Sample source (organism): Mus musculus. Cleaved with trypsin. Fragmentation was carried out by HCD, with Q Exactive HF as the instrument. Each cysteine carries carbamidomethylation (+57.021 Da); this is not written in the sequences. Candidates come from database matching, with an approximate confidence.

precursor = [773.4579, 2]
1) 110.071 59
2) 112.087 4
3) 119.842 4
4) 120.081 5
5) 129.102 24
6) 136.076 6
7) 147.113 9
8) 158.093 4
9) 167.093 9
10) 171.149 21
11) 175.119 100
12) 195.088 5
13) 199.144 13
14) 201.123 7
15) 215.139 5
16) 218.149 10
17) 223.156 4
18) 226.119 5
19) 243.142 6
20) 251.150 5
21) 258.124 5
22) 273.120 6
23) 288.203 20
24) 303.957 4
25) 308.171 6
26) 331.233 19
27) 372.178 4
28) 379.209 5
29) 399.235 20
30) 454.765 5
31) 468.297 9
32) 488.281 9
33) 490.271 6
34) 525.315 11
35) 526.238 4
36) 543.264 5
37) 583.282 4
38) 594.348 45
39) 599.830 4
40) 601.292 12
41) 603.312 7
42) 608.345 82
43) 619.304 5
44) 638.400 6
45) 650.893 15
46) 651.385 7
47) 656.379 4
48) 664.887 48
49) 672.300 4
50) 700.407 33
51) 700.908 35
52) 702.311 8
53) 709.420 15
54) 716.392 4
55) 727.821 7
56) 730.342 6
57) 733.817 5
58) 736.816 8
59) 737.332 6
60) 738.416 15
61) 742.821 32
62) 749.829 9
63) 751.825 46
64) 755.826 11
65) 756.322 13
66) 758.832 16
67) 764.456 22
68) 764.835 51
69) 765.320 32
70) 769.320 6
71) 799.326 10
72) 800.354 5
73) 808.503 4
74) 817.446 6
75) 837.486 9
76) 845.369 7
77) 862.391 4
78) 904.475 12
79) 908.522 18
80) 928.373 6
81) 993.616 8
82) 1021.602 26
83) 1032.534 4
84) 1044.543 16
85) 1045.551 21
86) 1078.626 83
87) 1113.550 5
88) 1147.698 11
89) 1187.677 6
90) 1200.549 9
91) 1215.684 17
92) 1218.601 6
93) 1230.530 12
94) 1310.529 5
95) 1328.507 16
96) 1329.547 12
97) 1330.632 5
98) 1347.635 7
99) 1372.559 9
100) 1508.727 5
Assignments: 147.113 y1 | 218.149 y2 | 331.233 y3 | 468.297 y4 | 525.315 y5 | 638.400 y6 | 808.503 y8 | 399.235 b3 | 738.416 b6 | 837.486 b7 | 908.522 b8 | 454.765 b8(2+) | 1021.602 b9 | 1078.626 b10 | 1215.684 b11 | 608.345 b11(2+) | 664.887 b12(2+) | 700.407 b13(2+) | 129.102 y1-H2O | 201.123 y2-NH3 | 599.830 b11-NH3(2+) | 656.379 b12-NH3(2+) | 993.616 a9 | 764.456 precursor-H2O(2+) | 308.171 internal-LGH | 379.209 internal-ALGH | 110.071 Imm-H | 112.087 Imm-R-NH3 | 700.908 b13(2+) iso1
Possible identities:
  RIEPLEVALGHLAK | 99%
Monoisotopic mass: 1544.9039 Da
Mass error: -1.7 ppm
Backbone bonds with an ion: 9 of 13
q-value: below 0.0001
Protein: Titin (Ttn, A2ASS6)
Stretches of unproven order: R1-E3, P4-E6